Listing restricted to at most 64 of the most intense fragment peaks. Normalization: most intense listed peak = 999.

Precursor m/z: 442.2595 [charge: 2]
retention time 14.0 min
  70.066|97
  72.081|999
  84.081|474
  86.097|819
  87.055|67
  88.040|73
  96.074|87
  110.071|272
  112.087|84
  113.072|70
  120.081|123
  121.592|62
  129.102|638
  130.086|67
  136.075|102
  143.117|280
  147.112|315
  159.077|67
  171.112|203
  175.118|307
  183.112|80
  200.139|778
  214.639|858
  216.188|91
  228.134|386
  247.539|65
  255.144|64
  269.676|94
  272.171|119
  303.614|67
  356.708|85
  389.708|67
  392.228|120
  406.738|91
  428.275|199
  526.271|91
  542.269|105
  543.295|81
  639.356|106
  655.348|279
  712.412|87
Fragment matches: 175.12 = y_1+; 272.17 = y_2+; 428.28 = y_3+; 543.30 = y_4+; 406.74 = y_7++; 228.13 = b_3+; 255.14 = y_2-NH3+; 526.27 = y_4-NH3+; 639.36 = y_5-NH3+; 200.14 = a_3+; 70.07 = P immonium; 72.08 = V immonium; 86.10 = L/I immonium; 88.04 = D immonium; 112.09 = R-NH3 immonium
Top hit: AGVIDRPR (almost certain, 99%)
Calculated mass: 882.5035 Da; Precursor mass error: +1.0 ppm; Bonds covered: 6 of 7; Taxon: Nasonia vitripennis; Neutral mass: 882.504 Da

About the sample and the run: Sampled organism(s): Nasonia vitripennis. Digestion protease: trypsin. The instrument was Q Exactive HF.